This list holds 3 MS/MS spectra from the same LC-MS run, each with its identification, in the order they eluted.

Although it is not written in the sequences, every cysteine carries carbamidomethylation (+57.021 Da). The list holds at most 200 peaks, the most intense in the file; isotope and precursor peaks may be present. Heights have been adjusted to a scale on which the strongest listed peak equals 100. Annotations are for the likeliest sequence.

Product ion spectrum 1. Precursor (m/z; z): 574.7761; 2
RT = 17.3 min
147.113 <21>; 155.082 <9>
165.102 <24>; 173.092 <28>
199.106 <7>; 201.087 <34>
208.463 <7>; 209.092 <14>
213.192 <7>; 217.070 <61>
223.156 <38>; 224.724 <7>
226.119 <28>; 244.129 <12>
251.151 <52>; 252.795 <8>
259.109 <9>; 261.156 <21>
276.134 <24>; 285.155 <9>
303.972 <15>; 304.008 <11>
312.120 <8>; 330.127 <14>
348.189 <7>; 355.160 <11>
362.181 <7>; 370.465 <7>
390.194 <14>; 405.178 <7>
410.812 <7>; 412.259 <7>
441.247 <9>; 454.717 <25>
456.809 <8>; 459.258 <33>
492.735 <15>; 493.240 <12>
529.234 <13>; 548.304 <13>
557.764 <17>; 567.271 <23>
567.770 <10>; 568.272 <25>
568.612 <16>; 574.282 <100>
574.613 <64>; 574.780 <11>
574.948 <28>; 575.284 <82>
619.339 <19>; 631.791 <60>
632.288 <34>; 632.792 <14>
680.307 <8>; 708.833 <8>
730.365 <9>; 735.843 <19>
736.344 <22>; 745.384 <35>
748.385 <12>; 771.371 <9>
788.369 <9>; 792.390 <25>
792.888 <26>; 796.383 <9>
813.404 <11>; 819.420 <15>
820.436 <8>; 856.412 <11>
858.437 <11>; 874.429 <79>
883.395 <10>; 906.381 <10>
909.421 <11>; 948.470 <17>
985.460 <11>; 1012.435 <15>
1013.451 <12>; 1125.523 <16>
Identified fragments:
* 147.11 = y1+
* 348.19 = y3+
* 548.30 = y5+
* 619.34 = y6+
* 748.39 = y7+
* 819.42 = y8+
* 948.47 = y9+
* 201.09 = b2+
* 330.13 = b3+
* 730.37 = y7-H2O+
* 312.12 = b3-H2O+
* 173.09 = a2+
Possible sequences:
- AEEAEATVNSK 0.95
Elemental formula: C46H77N13O21 | Precursor error: +1.7 ppm

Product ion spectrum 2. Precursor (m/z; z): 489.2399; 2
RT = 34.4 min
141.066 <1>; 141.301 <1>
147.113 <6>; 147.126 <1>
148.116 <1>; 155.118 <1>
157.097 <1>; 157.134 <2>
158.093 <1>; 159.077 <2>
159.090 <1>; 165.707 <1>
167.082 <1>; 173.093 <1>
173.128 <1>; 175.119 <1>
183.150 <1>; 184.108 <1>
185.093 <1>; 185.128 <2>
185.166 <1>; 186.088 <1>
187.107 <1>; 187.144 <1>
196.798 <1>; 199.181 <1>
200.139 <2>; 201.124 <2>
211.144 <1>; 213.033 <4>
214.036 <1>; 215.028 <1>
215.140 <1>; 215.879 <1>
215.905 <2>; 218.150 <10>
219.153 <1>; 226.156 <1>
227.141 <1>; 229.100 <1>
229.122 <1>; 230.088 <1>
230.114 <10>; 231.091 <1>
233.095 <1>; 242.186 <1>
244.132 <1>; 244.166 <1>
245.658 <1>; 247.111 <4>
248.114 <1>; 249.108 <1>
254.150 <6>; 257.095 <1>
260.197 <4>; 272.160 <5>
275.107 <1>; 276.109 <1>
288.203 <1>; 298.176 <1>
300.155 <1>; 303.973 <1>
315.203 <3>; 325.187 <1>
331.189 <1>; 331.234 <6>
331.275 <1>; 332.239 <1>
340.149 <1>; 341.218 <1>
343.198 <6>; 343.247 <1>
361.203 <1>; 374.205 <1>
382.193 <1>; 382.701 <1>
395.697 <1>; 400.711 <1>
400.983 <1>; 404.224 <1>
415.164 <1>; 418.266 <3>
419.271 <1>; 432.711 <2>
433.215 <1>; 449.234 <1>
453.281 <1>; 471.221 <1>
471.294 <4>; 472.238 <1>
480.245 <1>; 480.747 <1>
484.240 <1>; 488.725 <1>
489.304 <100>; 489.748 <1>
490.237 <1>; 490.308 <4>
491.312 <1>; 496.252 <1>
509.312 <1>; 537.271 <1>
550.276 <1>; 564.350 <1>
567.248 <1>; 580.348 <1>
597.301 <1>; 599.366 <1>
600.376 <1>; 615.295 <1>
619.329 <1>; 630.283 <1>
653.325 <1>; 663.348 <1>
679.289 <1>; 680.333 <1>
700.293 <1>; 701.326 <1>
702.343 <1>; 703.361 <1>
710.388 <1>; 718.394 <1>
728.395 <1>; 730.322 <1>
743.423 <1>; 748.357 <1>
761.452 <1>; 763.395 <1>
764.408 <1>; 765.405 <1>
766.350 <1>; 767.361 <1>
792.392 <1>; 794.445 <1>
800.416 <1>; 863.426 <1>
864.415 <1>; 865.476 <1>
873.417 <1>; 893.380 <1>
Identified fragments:
* 175.12 = y1+
* 288.20 = y2+
* 663.35 = y5+
* 792.39 = y6+
* 863.43 = y7+
* 186.09 = b2+
* 728.40 = y6-CH4SO+
* 158.09 = a2+
Possible sequences:
- NAELM(ox)DLR 0.90
Elemental formula: C39H68N12O15S | Precursor error: +0.5 ppm
Probable second peptide in the scan: LADVAPAPPK [z=2] - y1+ 147.11, b2+ 185.13, y2+ 244.17, b3+ 300.16, y3+ 341.22, y5+ 509.31, y6+ 580.35, y8+ 794.45, y9+ 865.48

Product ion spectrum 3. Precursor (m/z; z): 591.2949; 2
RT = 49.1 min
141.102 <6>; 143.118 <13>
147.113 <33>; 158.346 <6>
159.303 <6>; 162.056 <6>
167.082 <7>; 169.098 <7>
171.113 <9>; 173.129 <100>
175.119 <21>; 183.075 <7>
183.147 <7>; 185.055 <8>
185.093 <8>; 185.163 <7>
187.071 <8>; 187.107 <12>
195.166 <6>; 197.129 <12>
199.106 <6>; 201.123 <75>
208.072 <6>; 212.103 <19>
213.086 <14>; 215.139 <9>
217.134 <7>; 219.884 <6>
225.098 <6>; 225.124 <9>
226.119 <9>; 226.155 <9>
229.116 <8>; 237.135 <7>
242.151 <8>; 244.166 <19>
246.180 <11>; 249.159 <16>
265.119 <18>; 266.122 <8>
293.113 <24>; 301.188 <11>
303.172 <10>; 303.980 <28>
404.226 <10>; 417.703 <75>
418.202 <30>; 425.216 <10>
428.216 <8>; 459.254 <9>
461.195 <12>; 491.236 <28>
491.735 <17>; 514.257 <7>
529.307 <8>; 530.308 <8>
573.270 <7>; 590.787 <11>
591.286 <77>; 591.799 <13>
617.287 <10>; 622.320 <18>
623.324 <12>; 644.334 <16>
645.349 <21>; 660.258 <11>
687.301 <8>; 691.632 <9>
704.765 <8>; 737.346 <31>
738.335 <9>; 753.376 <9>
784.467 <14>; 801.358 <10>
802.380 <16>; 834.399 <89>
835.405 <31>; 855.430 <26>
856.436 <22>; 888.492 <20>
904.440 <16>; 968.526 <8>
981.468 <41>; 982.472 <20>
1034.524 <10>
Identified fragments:
* 147.11 = y1+
* 244.17 = y2+
* 459.25 = y4+
* 622.32 = y5+
* 737.35 = y6+
* 834.40 = y7+
* 417.70 = y7++
* 981.47 = y8+
* 491.24 = y8++
* 201.12 = b2+
* 226.16 = y2-H2O+
* 173.13 = a2+
* 185.09 = int PD-CO
* 212.10 = int NP
* 213.09 = int PD
* 265.12 = int YT
* 266.12 = int YT 13C
* 418.20 = y7++ 13C
* 491.74 = y8++ 13C
* 623.32 = y5+ 13C
* 835.41 = y7+ 13C
* 982.47 = y8+ 13C
Possible sequences:
- TVFPDYTNPK 0.99
Elemental formula: C55H80N12O17 | Precursor error: -1.0 ppm

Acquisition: In terms of species, the sample is from Bos taurus. Recorded for this sample: material: testes parenchyma. Digest: trypsin. These are HCD spectra acquired on Q Exactive.